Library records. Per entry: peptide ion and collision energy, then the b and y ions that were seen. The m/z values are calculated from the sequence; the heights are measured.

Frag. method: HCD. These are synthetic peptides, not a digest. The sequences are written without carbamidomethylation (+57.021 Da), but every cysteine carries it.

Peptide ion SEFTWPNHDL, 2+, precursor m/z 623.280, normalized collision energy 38
217.082 / 100% = b2; 595.283 / 80% = y5; 384.188 / 72% = y3; 498.231 / 21% = y4
781.363 / 19% = y6; 364.150 / 13% = b3; 132.102 / 5% = y1; 882.410 / 4% = y7
1029.479 / 4% = y8; 247.129 / 3% = y2; 391.185 / 2% = y6^2

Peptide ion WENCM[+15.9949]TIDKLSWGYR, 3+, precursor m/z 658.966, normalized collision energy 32
668.315 / 100% = y5; 830.385 / 62% = y13^2; 781.399 / 50% = y6; 1024.521 / 48% = y8
395.204 / 38% = y3; 894.906 / 37% = y14^2; 175.119 / 33% = y1; 909.494 / 30% = y7
581.283 / 27% = y4; 773.363 / 21% = y12^2; 316.129 / 16% = b2; 1238.653 / 15% = y10
693.348 / 9% = y11^2; 1137.605 / 9% = y9; 512.764 / 7% = y8^2; 291.145 / 6% = y4^2

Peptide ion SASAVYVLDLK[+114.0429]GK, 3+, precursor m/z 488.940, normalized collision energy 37
674.383 / 100% = y5; 446.272 / 93% = y3; 787.467 / 74% = y6; 159.076 / 64% = b2
559.356 / 60% = y4; 416.214 / 34% = b5; 204.134 / 31% = y2; 886.536 / 28% = y7
317.146 / 26% = b4; 1049.599 / 18% = y8; 579.277 / 17% = b6; 246.108 / 12% = b3
147.113 / 8% = y1; 678.346 / 4% = b7

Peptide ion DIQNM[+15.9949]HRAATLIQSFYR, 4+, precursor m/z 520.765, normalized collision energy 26
634.314 / 100% = b11^2; 572.283 / 67% = y4; 577.772 / 44% = b10^2; 690.856 / 36% = b12^2
700.341 / 35% = y5; 485.251 / 14% = y3; 338.182 / 13% = y2; 527.248 / 6% = b9^2
175.119 / 5% = y1; 350.674 / 4% = y5^2; 754.886 / 4% = b13^2; 229.118 / 2% = b2
243.129 / 2% = y3^2; 286.645 / 2% = y4^2; 798.402 / 2% = b14^2; 407.216 / 1% = y6^2

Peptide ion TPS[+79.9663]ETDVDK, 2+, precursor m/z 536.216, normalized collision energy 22
485.692 / 100% = y8^2; 199.108 / 28% = b2; 873.324 / 25% = y7; 361.208 / 17% = y3
711.223 / 16% = b6; 925.319 / 16% = b8; 147.113 / 13% = y1; 262.140 / 9% = y2
577.283 / 7% = y5; 810.292 / 6% = b7; 476.235 / 5% = y4; 706.325 / 5% = y6
970.377 / 4% = y8; 495.149 / 3% = b4; 596.196 / 3% = b5

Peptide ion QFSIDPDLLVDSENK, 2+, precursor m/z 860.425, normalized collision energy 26
1129.573 / 100% = y10; 1244.600 / 50% = y11; 276.134 / 29% = b2; 1444.717 / 25% = y13
592.257 / 22% = y5; 691.326 / 18% = y6; 804.410 / 17% = y7; 591.277 / 15% = b5
565.290 / 14% = y10^2; 363.166 / 11% = b3; 477.230 / 11% = y4; 1357.685 / 11% = y12
917.494 / 9% = y8; 261.156 / 5% = y2; 622.804 / 4% = y11^2; 1032.521 / 4% = y9
476.250 / 3% = b4; 147.113 / 2% = y1; 390.198 / 2% = y3; 722.862 / 2% = y13^2
796.396 / 2% = y14^2; 916.441 / 2% = b8; 1029.525 / 2% = b9; 1128.594 / 2% = b10
1243.620 / 2% = b11; 803.357 / 1% = b7

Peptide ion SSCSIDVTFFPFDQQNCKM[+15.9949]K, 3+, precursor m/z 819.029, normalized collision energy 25
960.935 / 100% = y15^2; 853.887 / 72% = y13^2; 1060.993 / 47% = y17^2; 1017.477 / 35% = y16^2
903.421 / 31% = y14^2; 656.295 / 30% = y10^2; 729.829 / 24% = y11^2; 803.363 / 22% = y12^2
1311.582 / 20% = y10; 952.434 / 12% = y7; 1141.008 / 12% = y18^2; 175.071 / 10% = b2
422.134 / 10% = b4; 650.245 / 10% = b6; 335.102 / 9% = b3; 535.218 / 5% = b5
749.313 / 5% = b7; 1458.650 / 3% = y11; 147.113 / 2% = y1; 294.148 / 2% = y2
476.721 / 2% = y7^2; 582.274 / 2% = y4; 824.375 / 2% = y6; 1067.461 / 2% = y8
1144.498 / 2% = b10; 696.317 / 1% = y5; 1214.529 / 1% = y9

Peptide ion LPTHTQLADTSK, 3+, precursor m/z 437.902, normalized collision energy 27
599.807 / 100% = y11^2; 500.757 / 23% = y9^2; 551.280 / 20% = y10^2; 521.257 / 13% = y5
335.193 / 12% = y3; 634.341 / 10% = y6; 863.447 / 9% = y8; 450.219 / 7% = y4
147.113 / 4% = y1; 234.145 / 4% = y2; 339.682 / 4% = b6^2; 678.357 / 4% = b6
432.227 / 3% = y8^2; 762.399 / 3% = y7; 1000.506 / 3% = y9; 211.144 / 2% = b2

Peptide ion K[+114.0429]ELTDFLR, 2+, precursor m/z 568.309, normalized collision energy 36
764.430 / 100% = y6; 893.473 / 53% = y7; 651.346 / 39% = y5; 435.271 / 33% = y3
550.298 / 18% = y4; 175.119 / 17% = y1; 372.188 / 7% = b2; 485.272 / 5% = b3
288.203 / 4% = y2; 326.177 / 2% = y5^2; 701.346 / 1% = b5

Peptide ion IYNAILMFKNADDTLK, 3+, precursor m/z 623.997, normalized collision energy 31
797.419 / 100% = y14^2; 878.951 / 67% = y15^2; 1182.582 / 51% = y10; 1295.666 / 48% = y11
1051.542 / 41% = y9; 648.337 / 38% = y11^2; 776.378 / 37% = y7; 740.397 / 35% = y13^2
904.473 / 30% = y8; 277.155 / 29% = b2; 704.879 / 24% = y12^2; 147.113 / 20% = y1
361.245 / 15% = y3; 462.235 / 15% = b4; 476.271 / 15% = y4; 591.795 / 15% = y10^2
391.198 / 12% = b3; 662.336 / 11% = y6; 260.197 / 10% = y2; 526.275 / 10% = y9^2
591.298 / 8% = y5; 452.740 / 4% = y8^2; 575.319 / 3% = b5; 1408.750 / 3% = y12

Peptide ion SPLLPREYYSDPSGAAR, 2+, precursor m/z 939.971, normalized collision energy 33
558.299 / 100% = y6; 1321.642 / 45% = b11; 298.176 / 8% = b3; 175.119 / 6% = y1
411.260 / 3% = b4; 185.092 / 2% = b2; 734.844 / 2% = y13^2; 793.457 / 1% = b7
1086.485 / 1% = y10

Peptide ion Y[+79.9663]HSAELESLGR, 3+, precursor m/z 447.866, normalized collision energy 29
432.257 / 100% = y4; 668.208 / 78% = b5; 561.299 / 45% = y5; 232.140 / 35% = y2
781.292 / 33% = b6; 345.224 / 22% = y3; 381.096 / 17% = b2; 539.165 / 17% = b4
175.119 / 14% = y1; 468.128 / 8% = b3; 216.632 / 4% = y4^2; 674.383 / 4% = y6
910.334 / 3% = b7